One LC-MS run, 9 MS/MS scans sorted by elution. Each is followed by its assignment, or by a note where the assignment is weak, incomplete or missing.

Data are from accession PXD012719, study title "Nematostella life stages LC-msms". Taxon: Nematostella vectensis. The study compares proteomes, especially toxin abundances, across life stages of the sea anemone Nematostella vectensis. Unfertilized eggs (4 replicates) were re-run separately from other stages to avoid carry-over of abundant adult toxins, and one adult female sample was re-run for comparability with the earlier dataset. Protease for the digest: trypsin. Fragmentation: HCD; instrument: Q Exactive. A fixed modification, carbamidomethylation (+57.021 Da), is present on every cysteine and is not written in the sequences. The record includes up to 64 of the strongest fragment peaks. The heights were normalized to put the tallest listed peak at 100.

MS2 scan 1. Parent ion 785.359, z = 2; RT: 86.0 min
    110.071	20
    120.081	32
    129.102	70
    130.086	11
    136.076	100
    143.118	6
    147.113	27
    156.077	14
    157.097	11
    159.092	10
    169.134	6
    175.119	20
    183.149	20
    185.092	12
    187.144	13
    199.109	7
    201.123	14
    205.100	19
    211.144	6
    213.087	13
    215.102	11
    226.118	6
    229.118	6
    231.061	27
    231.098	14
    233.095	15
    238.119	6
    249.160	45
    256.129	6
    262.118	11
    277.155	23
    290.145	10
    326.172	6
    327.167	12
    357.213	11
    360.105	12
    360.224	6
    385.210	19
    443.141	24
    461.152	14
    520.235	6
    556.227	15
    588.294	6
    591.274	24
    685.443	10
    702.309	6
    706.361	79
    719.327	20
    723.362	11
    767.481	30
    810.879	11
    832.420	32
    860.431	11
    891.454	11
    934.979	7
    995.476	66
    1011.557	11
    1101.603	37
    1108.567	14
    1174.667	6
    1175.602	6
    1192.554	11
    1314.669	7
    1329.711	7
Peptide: DDETLYLQATEDR as its M+1 isotope
Est. probability: 0.99
Runners-up: none
Mods: none
Calculated monoisotopic mass: 1567.7002 Da
Protein's organism: Nematostella vectensis
Fragment matches:
    110.071	20 [unassigned]
    120.081	32 [unassigned]
    129.102	70 [unassigned]
    130.086	11 [unassigned]
    136.076	100 [immonium Y]
    143.118	6 [unassigned]
    147.113	27 [unassigned]
    156.077	14 [unassigned]
    157.097	11 [unassigned]
    159.092	10 [unassigned]
    169.134	6 [unassigned]
    175.119	20 [y1]
    183.149	20 [unassigned]
    185.092	12 [unassigned]
    187.144	13 [unassigned]
    199.109	7 [unassigned]
    201.123	14 [unassigned]
    205.100	19 [unassigned]
    211.144	6 [unassigned]
    213.087	13 [unassigned]
    215.102	11 [unassigned]
    226.118	6 [unassigned]
    229.118	6 [unassigned]
    231.061	27 [b2]
    231.098	14 [unassigned]
    233.095	15 [unassigned]
    238.119	6 [unassigned]
    249.160	45 [unassigned]
    256.129	6 [unassigned]
    262.118	11 [unassigned]
    277.155	23 [unassigned]
    290.145	10 [y2]
    326.172	6 [unassigned]
    327.167	12 [unassigned]
    357.213	11 [unassigned]
    360.105	12 [b3]
    360.224	6 [unassigned]
    385.210	19 [unassigned]
    443.141	24 [b4-H2O]
    461.152	14 [b4]
    520.235	6 [y4]
    556.227	15 [b5-H2O]
    588.294	6 [unassigned]
    591.274	24 [y5]
    685.443	10 [unassigned]
    702.309	6 [y6-NH3]
    706.361	79 [unassigned]
    719.327	20 [y6]
    723.362	11 [unassigned]
    767.481	30 [unassigned]
    810.879	11 [unassigned]
    832.420	32 [y7]
    860.431	11 [unassigned]
    891.454	11 [unassigned]
    934.979	7 [unassigned]
    995.476	66 [y8]
    1011.557	11 [unassigned]
    1101.603	37 [unassigned]
    1108.567	14 [y9]
    1174.667	6 [unassigned]
    1175.602	6 [unassigned]
    1192.554	11 [unassigned]
    1314.669	7 [unassigned]
    1329.711	7 [unassigned]

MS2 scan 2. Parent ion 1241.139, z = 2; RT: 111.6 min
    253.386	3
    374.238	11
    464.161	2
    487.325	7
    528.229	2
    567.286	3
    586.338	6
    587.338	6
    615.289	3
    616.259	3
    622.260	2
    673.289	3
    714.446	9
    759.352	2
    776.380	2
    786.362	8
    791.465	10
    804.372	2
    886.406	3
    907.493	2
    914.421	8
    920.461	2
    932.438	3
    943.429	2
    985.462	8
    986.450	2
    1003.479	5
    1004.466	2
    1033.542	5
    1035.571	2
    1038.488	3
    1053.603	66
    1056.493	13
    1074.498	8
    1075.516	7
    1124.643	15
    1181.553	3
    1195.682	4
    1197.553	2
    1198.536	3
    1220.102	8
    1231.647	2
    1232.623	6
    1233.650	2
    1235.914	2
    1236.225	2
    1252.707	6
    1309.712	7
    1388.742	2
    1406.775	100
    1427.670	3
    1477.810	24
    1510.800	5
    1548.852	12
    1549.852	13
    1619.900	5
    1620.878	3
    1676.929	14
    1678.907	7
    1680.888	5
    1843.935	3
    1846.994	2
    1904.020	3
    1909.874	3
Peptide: LGSMGMGGLGAAAPGGAAPGGGAGGLLGGLK as its M+1 isotope
Est. probability: 0.99
Runners-up: none
Mods: none
Calculated monoisotopic mass: 2479.2675 Da
Protein's organism: Nematostella vectensis
Fragment matches:
    253.386	3 [unassigned]
    374.238	11 [y4]
    464.161	2 [unassigned]
    487.325	7 [y5]
    528.229	2 [unassigned]
    567.286	3 [unassigned]
    586.338	6 [unassigned]
    587.338	6 [unassigned]
    615.289	3 [unassigned]
    616.259	3 [b7-H2O]
    622.260	2 [unassigned]
    673.289	3 [b8-H2O]
    714.446	9 [y8]
    759.352	2 [unassigned]
    776.380	2 [a9]
    786.362	8 [b9-H2O]
    791.465	10 [unassigned]
    804.372	2 [b9]
    886.406	3 [unassigned]
    907.493	2 [unassigned]
    914.421	8 [b11-H2O]
    920.461	2 [unassigned]
    932.438	3 [b11]
    943.429	2 [unassigned]
    985.462	8 [b12-H2O]
    986.450	2 [unassigned]
    1003.479	5 [b12]
    1004.466	2 [unassigned]
    1033.542	5 [unassigned]
    1035.571	2 [unassigned]
    1038.488	3 [unassigned]
    1053.603	66 [y13]
    1056.493	13 [b13-H2O]
    1074.498	8 [b13]
    1075.516	7 [unassigned]
    1124.643	15 [y14]
    1181.553	3 [unassigned]
    1195.682	4 [y15]
    1197.553	2 [unassigned]
    1198.536	3 [unassigned]
    1220.102	8 [unassigned]
    1231.647	2 [precursor-H2O^2]
    1232.623	6 [unassigned]
    1233.650	2 [unassigned]
    1235.914	2 [unassigned]
    1236.225	2 [unassigned]
    1252.707	6 [y16]
    1309.712	7 [y17]
    1388.742	2 [unassigned]
    1406.775	100 [y18]
    1427.670	3 [b18]
    1477.810	24 [y19]
    1510.800	5 [unassigned]
    1548.852	12 [y20]
    1549.852	13 [y20+i]
    1619.900	5 [y21]
    1620.878	3 [unassigned]
    1676.929	14 [y22]
    1678.907	7 [unassigned]
    1680.888	5 [unassigned]
    1843.935	3 [unassigned]
    1846.994	2 [y24]
    1904.020	3 [y25]
    1909.874	3 [unassigned]

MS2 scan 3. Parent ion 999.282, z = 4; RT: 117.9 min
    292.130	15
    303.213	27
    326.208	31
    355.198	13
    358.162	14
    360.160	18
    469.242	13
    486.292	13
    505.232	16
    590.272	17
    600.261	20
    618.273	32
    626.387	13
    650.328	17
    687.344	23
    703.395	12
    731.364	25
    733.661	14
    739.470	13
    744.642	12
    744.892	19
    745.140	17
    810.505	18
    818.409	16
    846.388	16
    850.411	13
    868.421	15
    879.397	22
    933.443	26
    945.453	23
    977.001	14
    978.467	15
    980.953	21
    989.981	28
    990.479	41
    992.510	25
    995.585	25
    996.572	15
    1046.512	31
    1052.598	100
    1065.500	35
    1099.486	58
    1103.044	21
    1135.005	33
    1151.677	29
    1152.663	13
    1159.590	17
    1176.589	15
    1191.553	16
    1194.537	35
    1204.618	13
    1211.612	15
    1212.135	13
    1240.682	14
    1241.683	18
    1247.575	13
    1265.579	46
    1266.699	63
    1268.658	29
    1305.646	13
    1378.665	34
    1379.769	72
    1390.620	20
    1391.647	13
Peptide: MRTLVVLLIGAVLLCSANAFLDELLAESVNDMTDKR as its M+3 isotope
Est. probability: 0.45
Runners-up: MRTLVVLLIGAVLLCSAN(+0.98)AFLDELLAESVNDMTDKR as its M+2 isotope 0.40
Deamidation and a 13C precursor both add about 1 Da.
Protein's organism: Nematostella vectensis
Fragment matches, assuming the first:
    292.130	15 [unassigned]
    303.213	27 [y2]
    326.208	31 [unassigned]
    355.198	13 [unassigned]
    358.162	14 [internal LDE]
    360.160	18 [unassigned]
    469.242	13 [unassigned]
    486.292	13 [unassigned]
    505.232	16 [internal FLDE]
    590.272	17 [unassigned]
    600.261	20 [unassigned]
    618.273	32 [unassigned]
    626.387	13 [unassigned]
    650.328	17 [y5]
    687.344	23 [unassigned]
    703.395	12 [unassigned]
    731.364	25 [unassigned]
    733.661	14 [unassigned]
    739.470	13 [unassigned]
    744.642	12 [unassigned]
    744.892	19 [unassigned]
    745.140	17 [unassigned]
    810.505	18 [unassigned]
    818.409	16 [unassigned]
    846.388	16 [unassigned]
    850.411	13 [unassigned]
    868.421	15 [y15^2]
    879.397	22 [y7]
    933.443	26 [unassigned]
    945.453	23 [unassigned]
    977.001	14 [unassigned]
    978.467	15 [y8]
    980.953	21 [unassigned]
    989.981	28 [y17-NH3^2]
    990.479	41 [y17-NH3^2+i]
    992.510	25 [unassigned]
    995.585	25 [unassigned]
    996.572	15 [unassigned]
    1046.512	31 [unassigned]
    1052.598	100 [unassigned]
    1065.500	35 [y9]
    1099.486	58 [unassigned]
    1103.044	21 [unassigned]
    1135.005	33 [unassigned]
    1151.677	29 [unassigned]
    1152.663	13 [unassigned]
    1159.590	17 [unassigned]
    1176.589	15 [unassigned]
    1191.553	16 [unassigned]
    1194.537	35 [y10]
    1204.618	13 [unassigned]
    1211.612	15 [unassigned]
    1212.135	13 [unassigned]
    1240.682	14 [unassigned]
    1241.683	18 [b23-H2O^2]
    1247.575	13 [y11-H2O]
    1265.579	46 [y11]
    1266.699	63 [unassigned]
    1268.658	29 [unassigned]
    1305.646	13 [unassigned]
    1378.665	34 [y12]
    1379.769	72 [unassigned]
    1390.620	20 [unassigned]
    1391.647	13 [unassigned]

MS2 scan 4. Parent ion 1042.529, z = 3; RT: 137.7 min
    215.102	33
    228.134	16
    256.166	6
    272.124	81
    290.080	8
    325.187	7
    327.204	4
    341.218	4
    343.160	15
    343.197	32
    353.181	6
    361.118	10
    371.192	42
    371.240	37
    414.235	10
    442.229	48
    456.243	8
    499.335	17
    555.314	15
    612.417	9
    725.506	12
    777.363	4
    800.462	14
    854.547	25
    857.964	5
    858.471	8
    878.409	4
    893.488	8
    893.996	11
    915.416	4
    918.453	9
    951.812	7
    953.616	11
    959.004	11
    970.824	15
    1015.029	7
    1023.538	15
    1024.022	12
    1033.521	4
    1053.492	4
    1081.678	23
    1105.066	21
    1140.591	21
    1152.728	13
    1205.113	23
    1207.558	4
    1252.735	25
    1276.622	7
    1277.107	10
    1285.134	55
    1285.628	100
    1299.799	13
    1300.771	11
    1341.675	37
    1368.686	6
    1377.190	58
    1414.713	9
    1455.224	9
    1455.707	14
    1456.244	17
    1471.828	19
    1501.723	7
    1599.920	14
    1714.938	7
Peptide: DVGVAICEAFEM(+15.99)ADKGDFAGAVELLKPVR as its M+2 isotope
Est. probability: 0.99
Runners-up: none
Mods: oxidation on M12
Calculated monoisotopic mass: 3122.5417 Da
Protein's organism: Nematostella vectensis
Fragment matches:
    215.102	33 [b2]
    228.134	16 [internal GVA]
    256.166	6 [internal VGV]
    272.124	81 [b3]
    290.080	8 [internal CE]
    325.187	7 [unassigned]
    327.204	4 [internal VGVA]
    341.218	4 [internal GVAI]
    343.160	15 [unassigned]
    343.197	32 [a4]
    353.181	6 [b4-H2O]
    361.118	10 [internal CEA]
    371.192	42 [b4]
    371.240	37 [y3]
    414.235	10 [a5]
    442.229	48 [b5]
    456.243	8 [unassigned]
    499.335	17 [y4]
    555.314	15 [b6]
    612.417	9 [y5]
    725.506	12 [y6]
    777.363	4 [unassigned]
    800.462	14 [y15^2]
    854.547	25 [y7]
    857.964	5 [y16^2]
    858.471	8 [y16^2+i]
    878.409	4 [unassigned]
    893.488	8 [y17^2]
    893.996	11 [y17^2+i]
    915.416	4 [b9]
    918.453	9 [unassigned]
    951.812	7 [unassigned]
    953.616	11 [y8]
    959.004	11 [unassigned]
    970.824	15 [unassigned]
    1015.029	7 [unassigned]
    1023.538	15 [unassigned]
    1024.022	12 [unassigned]
    1033.521	4 [unassigned]
    1053.492	4 [unassigned]
    1081.678	23 [y10]
    1105.066	21 [y20^2]
    1140.591	21 [y21^2]
    1152.728	13 [y11]
    1205.113	23 [y22^2]
    1207.558	4 [unassigned]
    1252.735	25 [unassigned]
    1276.622	7 [y23-NH3^2]
    1277.107	10 [unassigned]
    1285.134	55 [y23^2]
    1285.628	100 [y23^2+i]
    1299.799	13 [y12]
    1300.771	11 [unassigned]
    1341.675	37 [y24^2]
    1368.686	6 [y25-NH3^2]
    1377.190	58 [y25^2]
    1414.713	9 [unassigned]
    1455.224	9 [y27^2]
    1455.707	14 [unassigned]
    1456.244	17 [unassigned]
    1471.828	19 [y14]
    1501.723	7 [unassigned]
    1599.920	14 [y15]
    1714.938	7 [y16]

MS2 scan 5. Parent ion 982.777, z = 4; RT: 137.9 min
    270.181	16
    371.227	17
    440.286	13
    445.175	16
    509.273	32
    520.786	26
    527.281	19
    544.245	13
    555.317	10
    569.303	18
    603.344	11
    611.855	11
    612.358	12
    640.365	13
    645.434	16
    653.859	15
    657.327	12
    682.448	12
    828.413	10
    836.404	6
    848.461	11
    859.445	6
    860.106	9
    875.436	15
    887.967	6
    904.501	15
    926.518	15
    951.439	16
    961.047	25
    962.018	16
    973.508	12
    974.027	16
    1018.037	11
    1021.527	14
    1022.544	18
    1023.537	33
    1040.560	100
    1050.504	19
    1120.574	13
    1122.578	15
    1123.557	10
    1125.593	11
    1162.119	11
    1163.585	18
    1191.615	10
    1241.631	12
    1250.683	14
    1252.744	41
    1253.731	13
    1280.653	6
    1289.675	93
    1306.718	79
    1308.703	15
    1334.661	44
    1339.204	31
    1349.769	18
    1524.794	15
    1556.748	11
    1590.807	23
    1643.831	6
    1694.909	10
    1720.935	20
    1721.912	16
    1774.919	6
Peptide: VIDKIIEDNPIVPTMDVLFAIGAKPDTPTSTFNNIK as its M+1 isotope
Est. probability: 0.90
Runners-up: none
Mods: none
Calculated monoisotopic mass: 3926.0751 Da
Protein's organism: Nematostella vectensis
Fragment matches:
    270.181	16 [unassigned]
    371.227	17 [unassigned]
    440.286	13 [unassigned]
    445.175	16 [internal PTMD]
    509.273	32 [unassigned]
    520.786	26 [b9^2]
    527.281	19 [unassigned]
    544.245	13 [internal PTMDV]
    555.317	10 [unassigned]
    569.303	18 [b10^2]
    603.344	11 [unassigned]
    611.855	11 [unassigned]
    612.358	12 [unassigned]
    640.365	13 [unassigned]
    645.434	16 [unassigned]
    653.859	15 [unassigned]
    657.327	12 [internal PTMDVL]
    682.448	12 [b6]
    828.413	10 [unassigned]
    836.404	6 [unassigned]
    848.461	11 [unassigned]
    859.445	6 [unassigned]
    860.106	9 [y24^3]
    875.436	15 [unassigned]
    887.967	6 [y17^2]
    904.501	15 [unassigned]
    926.518	15 [b8]
    951.439	16 [unassigned]
    961.047	25 [unassigned]
    962.018	16 [unassigned]
    973.508	12 [unassigned]
    974.027	16 [unassigned]
    1018.037	11 [y19^2]
    1021.527	14 [y9]
    1022.544	18 [b9-H2O]
    1023.537	33 [b9-NH3]
    1040.560	100 [b9]
    1050.504	19 [unassigned]
    1120.574	13 [b10-NH3]
    1122.578	15 [y10]
    1123.557	10 [unassigned]
    1125.593	11 [unassigned]
    1162.119	11 [unassigned]
    1163.585	18 [unassigned]
    1191.615	10 [unassigned]
    1241.631	12 [unassigned]
    1250.683	14 [b11]
    1252.744	41 [unassigned]
    1253.731	13 [unassigned]
    1280.653	6 [y24-H2O^2]
    1289.675	93 [y24^2]
    1306.718	79 [unassigned]
    1308.703	15 [unassigned]
    1334.661	44 [y12]
    1339.204	31 [y25^2]
    1349.769	18 [b12]
    1524.794	15 [unassigned]
    1556.748	11 [unassigned]
    1590.807	23 [y15]
    1643.831	6 [unassigned]
    1694.909	10 [unassigned]
    1720.935	20 [unassigned]
    1721.912	16 [unassigned]
    1774.919	6 [y17]

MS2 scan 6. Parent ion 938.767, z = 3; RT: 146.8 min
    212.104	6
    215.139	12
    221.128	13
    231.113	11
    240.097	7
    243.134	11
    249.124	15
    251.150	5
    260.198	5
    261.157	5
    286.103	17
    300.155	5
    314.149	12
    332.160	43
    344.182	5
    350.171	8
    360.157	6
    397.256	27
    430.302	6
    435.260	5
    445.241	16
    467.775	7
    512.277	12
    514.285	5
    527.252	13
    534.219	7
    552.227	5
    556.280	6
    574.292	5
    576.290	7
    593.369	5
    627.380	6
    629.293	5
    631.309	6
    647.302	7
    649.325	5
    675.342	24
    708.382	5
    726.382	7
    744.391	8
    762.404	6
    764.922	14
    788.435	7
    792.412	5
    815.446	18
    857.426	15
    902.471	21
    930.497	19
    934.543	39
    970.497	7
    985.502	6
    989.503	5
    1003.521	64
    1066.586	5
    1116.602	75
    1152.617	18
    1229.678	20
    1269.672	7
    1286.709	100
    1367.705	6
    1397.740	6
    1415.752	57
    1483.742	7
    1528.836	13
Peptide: DSTFTIVDYGCADGGTSMPLMYALVK as its M+2 isotope
Est. probability: 0.60
Runners-up: none
Fragment matches:
    212.104	6 [unassigned]
    215.139	12 [unassigned]
    221.128	13 [unassigned]
    231.113	11 [unassigned]
    240.097	7 [unassigned]
    243.134	11 [unassigned]
    249.124	15 [unassigned]
    251.150	5 [unassigned]
    260.198	5 [unassigned]
    261.157	5 [unassigned]
    286.103	17 [b3-H2O]
    300.155	5 [unassigned]
    314.149	12 [unassigned]
    332.160	43 [unassigned]
    344.182	5 [unassigned]
    350.171	8 [unassigned]
    360.157	6 [unassigned]
    397.256	27 [unassigned]
    430.302	6 [y4]
    435.260	5 [unassigned]
    445.241	16 [unassigned]
    467.775	7 [y8^2]
    512.277	12 [unassigned]
    514.285	5 [unassigned]
    527.252	13 [unassigned]
    534.219	7 [b5-H2O]
    552.227	5 [b5]
    556.280	6 [unassigned]
    574.292	5 [unassigned]
    576.290	7 [unassigned]
    593.369	5 [y5]
    627.380	6 [unassigned]
    629.293	5 [unassigned]
    631.309	6 [unassigned]
    647.302	7 [b6-H2O]
    649.325	5 [unassigned]
    675.342	24 [unassigned]
    708.382	5 [unassigned]
    726.382	7 [unassigned]
    744.391	8 [unassigned]
    762.404	6 [unassigned]
    764.922	14 [unassigned]
    788.435	7 [unassigned]
    792.412	5 [unassigned]
    815.446	18 [unassigned]
    857.426	15 [unassigned]
    902.471	21 [unassigned]
    930.497	19 [unassigned]
    934.543	39 [y8]
    970.497	7 [unassigned]
    985.502	6 [unassigned]
    989.503	5 [unassigned]
    1003.521	64 [unassigned]
    1066.586	5 [unassigned]
    1116.602	75 [unassigned]
    1152.617	18 [y10]
    1229.678	20 [unassigned]
    1269.672	7 [unassigned]
    1286.709	100 [unassigned]
    1367.705	6 [y13]
    1397.740	6 [unassigned]
    1415.752	57 [unassigned]
    1483.742	7 [unassigned]
    1528.836	13 [unassigned]

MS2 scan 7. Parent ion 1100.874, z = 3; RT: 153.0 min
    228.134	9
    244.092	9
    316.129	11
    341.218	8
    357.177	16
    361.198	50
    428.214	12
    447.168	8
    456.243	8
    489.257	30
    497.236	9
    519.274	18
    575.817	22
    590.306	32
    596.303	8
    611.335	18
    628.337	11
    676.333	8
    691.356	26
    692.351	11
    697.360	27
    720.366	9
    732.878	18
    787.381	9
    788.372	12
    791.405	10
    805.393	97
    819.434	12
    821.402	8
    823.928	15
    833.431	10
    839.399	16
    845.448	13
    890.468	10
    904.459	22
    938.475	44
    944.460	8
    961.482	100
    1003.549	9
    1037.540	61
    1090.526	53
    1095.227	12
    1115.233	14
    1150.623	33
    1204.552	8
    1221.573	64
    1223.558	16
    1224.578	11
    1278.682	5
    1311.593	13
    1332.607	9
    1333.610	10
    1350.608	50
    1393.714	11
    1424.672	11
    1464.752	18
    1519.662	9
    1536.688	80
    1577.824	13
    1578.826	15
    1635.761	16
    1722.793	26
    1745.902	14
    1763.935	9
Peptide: FAPHGESLVVLAGDALSVWEMEGVNTTQWR as its M+1 isotope
Est. probability: 0.99
Runners-up: none
Mods: none
Calculated monoisotopic mass: 3298.6081 Da
Protein's organism: Nematostella vectensis
Fragment matches:
    228.134	9 [unassigned]
    244.092	9 [internal AGD]
    316.129	11 [internal WE]
    341.218	8 [internal VLAG]
    357.177	16 [internal LAGD]
    361.198	50 [y2]
    428.214	12 [unassigned]
    447.168	8 [internal WEM]
    456.243	8 [unassigned]
    489.257	30 [y3]
    497.236	9 [unassigned]
    519.274	18 [b10^2]
    575.817	22 [b11^2]
    590.306	32 [y4]
    596.303	8 [unassigned]
    611.335	18 [b12^2]
    628.337	11 [unassigned]
    676.333	8 [unassigned]
    691.356	26 [y5]
    692.351	11 [unassigned]
    697.360	27 [b14^2]
    720.366	9 [unassigned]
    732.878	18 [b15^2]
    787.381	9 [y6-H2O]
    788.372	12 [y6-NH3]
    791.405	10 [unassigned]
    805.393	97 [y6]
    819.434	12 [unassigned]
    821.402	8 [b8-H2O]
    823.928	15 [b17-H2O^2]
    833.431	10 [unassigned]
    839.399	16 [b8]
    845.448	13 [unassigned]
    890.468	10 [unassigned]
    904.459	22 [y7]
    938.475	44 [b9]
    944.460	8 [y8-NH3]
    961.482	100 [y8]
    1003.549	9 [unassigned]
    1037.540	61 [b10]
    1090.526	53 [y9]
    1095.227	12 [unassigned]
    1115.233	14 [unassigned]
    1150.623	33 [b11]
    1204.552	8 [y10-NH3]
    1221.573	64 [y10]
    1223.558	16 [unassigned]
    1224.578	11 [unassigned]
    1278.682	5 [b13]
    1311.593	13 [unassigned]
    1332.607	9 [y11-H2O]
    1333.610	10 [y11-H2O+i]
    1350.608	50 [y11]
    1393.714	11 [b14]
    1424.672	11 [unassigned]
    1464.752	18 [b15]
    1519.662	9 [y12-NH3]
    1536.688	80 [y12]
    1577.824	13 [b16]
    1578.826	15 [b16+i]
    1635.761	16 [y13]
    1722.793	26 [y14]
    1745.902	14 [b18-H2O]
    1763.935	9 [b18]

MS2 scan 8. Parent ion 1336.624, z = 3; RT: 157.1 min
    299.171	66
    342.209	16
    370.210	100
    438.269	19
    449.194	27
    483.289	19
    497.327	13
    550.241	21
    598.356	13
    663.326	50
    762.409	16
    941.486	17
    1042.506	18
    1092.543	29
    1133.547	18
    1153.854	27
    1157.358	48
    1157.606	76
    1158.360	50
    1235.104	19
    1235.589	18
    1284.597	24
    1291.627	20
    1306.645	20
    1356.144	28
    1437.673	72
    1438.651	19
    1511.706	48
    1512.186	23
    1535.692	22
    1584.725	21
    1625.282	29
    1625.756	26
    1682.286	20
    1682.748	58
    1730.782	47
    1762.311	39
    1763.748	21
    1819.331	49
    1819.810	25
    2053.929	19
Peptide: ALNALCNDLM(+15.99)YELSDALDAFEADKN(+0.98)VGCIVLTGCGR as its M+2 isotope
Est. probability: 0.90
Runners-up: none
Mods: oxidation on M10 and deamidation on N25
Calculated monoisotopic mass: 4004.8264 Da
Protein's organism: Nematostella vectensis
Fragment matches:
    299.171	66 [b3]
    342.209	16 [unassigned]
    370.210	100 [b4]
    438.269	19 [unassigned]
    449.194	27 [y4]
    483.289	19 [b5]
    497.327	13 [unassigned]
    550.241	21 [y5]
    598.356	13 [unassigned]
    663.326	50 [y6]
    762.409	16 [unassigned]
    941.486	17 [unassigned]
    1042.506	18 [unassigned]
    1092.543	29 [y10]
    1133.547	18 [unassigned]
    1153.854	27 [unassigned]
    1157.358	48 [unassigned]
    1157.606	76 [unassigned]
    1158.360	50 [unassigned]
    1235.104	19 [unassigned]
    1235.589	18 [unassigned]
    1284.597	24 [unassigned]
    1291.627	20 [y24^2]
    1306.645	20 [y12]
    1356.144	28 [y25^2]
    1437.673	72 [y26^2]
    1438.651	19 [unassigned]
    1511.706	48 [unassigned]
    1512.186	23 [unassigned]
    1535.692	22 [unassigned]
    1584.725	21 [unassigned]
    1625.282	29 [unassigned]
    1625.756	26 [unassigned]
    1682.286	20 [y30^2]
    1682.748	58 [unassigned]
    1730.782	47 [unassigned]
    1762.311	39 [y31^2]
    1763.748	21 [unassigned]
    1819.331	49 [unassigned]
    1819.810	25 [unassigned]
    2053.929	19 [unassigned]

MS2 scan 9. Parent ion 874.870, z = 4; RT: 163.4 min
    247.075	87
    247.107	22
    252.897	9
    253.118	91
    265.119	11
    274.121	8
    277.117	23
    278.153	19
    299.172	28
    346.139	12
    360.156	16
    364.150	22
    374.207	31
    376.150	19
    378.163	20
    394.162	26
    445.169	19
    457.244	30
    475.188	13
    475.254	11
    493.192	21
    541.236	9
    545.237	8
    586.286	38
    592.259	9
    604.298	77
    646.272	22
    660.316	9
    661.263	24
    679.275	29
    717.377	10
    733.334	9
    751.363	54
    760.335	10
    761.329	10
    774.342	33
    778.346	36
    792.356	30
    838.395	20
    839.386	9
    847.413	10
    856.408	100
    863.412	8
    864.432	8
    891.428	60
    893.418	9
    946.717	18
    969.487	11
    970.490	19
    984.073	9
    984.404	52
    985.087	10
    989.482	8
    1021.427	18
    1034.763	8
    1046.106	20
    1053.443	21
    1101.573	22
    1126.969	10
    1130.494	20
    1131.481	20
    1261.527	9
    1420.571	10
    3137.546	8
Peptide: DMLGQLCYDFFHPDDLEHMMESYDQVMK as its M+2 isotope
Est. probability: 0.90
Runners-up: none
Mods: only the fixed ones
Calculated monoisotopic mass: 3493.4433 Da
Protein's organism: Nematostella vectensis
Fragment matches:
    247.075	87 [b2]
    247.107	22 [unassigned]
    252.897	9 [unassigned]
    253.118	91 [unassigned]
    265.119	11 [unassigned]
    274.121	8 [unassigned]
    277.117	23 [unassigned]
    278.153	19 [y2]
    299.172	28 [unassigned]
    346.139	12 [unassigned]
    360.156	16 [b3]
    364.150	22 [unassigned]
    374.207	31 [unassigned]
    376.150	19 [unassigned]
    378.163	20 [unassigned]
    394.162	26 [unassigned]
    445.169	19 [unassigned]
    457.244	30 [unassigned]
    475.188	13 [unassigned]
    475.254	11 [unassigned]
    493.192	21 [unassigned]
    541.236	9 [unassigned]
    545.237	8 [b5]
    586.286	38 [unassigned]
    592.259	9 [unassigned]
    604.298	77 [unassigned]
    646.272	22 [unassigned]
    660.316	9 [unassigned]
    661.263	24 [unassigned]
    679.275	29 [unassigned]
    717.377	10 [unassigned]
    733.334	9 [unassigned]
    751.363	54 [unassigned]
    760.335	10 [unassigned]
    761.329	10 [unassigned]
    774.342	33 [unassigned]
    778.346	36 [unassigned]
    792.356	30 [unassigned]
    838.395	20 [unassigned]
    839.386	9 [unassigned]
    847.413	10 [unassigned]
    856.408	100 [unassigned]
    863.412	8 [unassigned]
    864.432	8 [unassigned]
    891.428	60 [unassigned]
    893.418	9 [unassigned]
    946.717	18 [unassigned]
    969.487	11 [unassigned]
    970.490	19 [unassigned]
    984.073	9 [y23^3]
    984.404	52 [b16^2]
    985.087	10 [unassigned]
    989.482	8 [unassigned]
    1021.427	18 [unassigned]
    1034.763	8 [unassigned]
    1046.106	20 [unassigned]
    1053.443	21 [unassigned]
    1101.573	22 [unassigned]
    1126.969	10 [unassigned]
    1130.494	20 [y9]
    1131.481	20 [unassigned]
    1261.527	9 [y10]
    1420.571	10 [unassigned]
    3137.546	8 [unassigned]